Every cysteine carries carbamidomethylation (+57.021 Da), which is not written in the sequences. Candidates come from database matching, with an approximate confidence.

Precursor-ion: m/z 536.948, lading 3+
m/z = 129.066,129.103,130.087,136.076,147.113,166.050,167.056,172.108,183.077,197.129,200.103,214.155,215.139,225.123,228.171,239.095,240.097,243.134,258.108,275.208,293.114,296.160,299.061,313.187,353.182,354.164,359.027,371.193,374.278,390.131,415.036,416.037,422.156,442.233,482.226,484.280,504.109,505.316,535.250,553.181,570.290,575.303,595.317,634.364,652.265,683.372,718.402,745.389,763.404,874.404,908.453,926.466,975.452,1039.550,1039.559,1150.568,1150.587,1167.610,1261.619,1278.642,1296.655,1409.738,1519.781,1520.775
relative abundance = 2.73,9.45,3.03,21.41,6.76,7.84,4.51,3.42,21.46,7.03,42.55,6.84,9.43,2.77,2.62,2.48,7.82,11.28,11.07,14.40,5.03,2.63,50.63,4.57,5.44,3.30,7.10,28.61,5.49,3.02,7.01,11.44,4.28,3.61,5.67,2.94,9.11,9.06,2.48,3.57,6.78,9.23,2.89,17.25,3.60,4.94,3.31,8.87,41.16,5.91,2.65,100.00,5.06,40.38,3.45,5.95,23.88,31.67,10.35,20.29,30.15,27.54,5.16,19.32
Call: AQIEQIYEEMVKK, 99%
Modifications: none
Formula: C71H117N17O23S
Theoretical neutral mass: 1607.8229 Da
Matched intensity: 79%
Backbone bonds with an ion: 11 of 12
Measured neutral mass: 1607.822 Da
Annotation: 129.103 [y1-H2O], 130.087 [y1-NH3], 136.076 [immonium Y], 147.113 [y1], 172.108 [a2], 183.077 [b2-NH3], 200.103 [b2], 215.139 [int IE-CO], 225.123 [int IE-H2O], 228.171 [int VK], 240.097 [int EQ-H2O], 243.134 [int IE], 258.108 [int EQ], 275.208 [y2], 293.114 [int YE], 296.160 [b3-NH3], 313.187 [b3], 353.182 [int QIE-H2O], 371.193 [int QIE], 374.278 [y3], 390.131 [int EEM], 422.156 [int YEE], 442.233 [b4], 484.280 [int IEQI], 505.316 [y4], 570.290 [b5], 575.303 [y9-H2O 2+], 634.364 [y5], 683.372 [b6], 745.389 [y6-H2O], 763.404 [y6], 908.453 [y7-H2O], 926.466 [y7], 1039.550 [y8], 1150.587 [y9-NH3], 1167.610 [y9], 1278.642 [y10-H2O], 1296.655 [y10], 1409.738 [y11], 1519.781 [y12-H2O], 1520.775 [y12-NH3]

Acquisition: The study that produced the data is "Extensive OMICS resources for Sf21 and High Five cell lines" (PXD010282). Organisms in this study: Spodoptera frugiperda and Trichoplusia ni. Enzyme: trypsin. Fragment m/z values are singly charged equivalents where a charge could be assigned, and as recorded otherwise.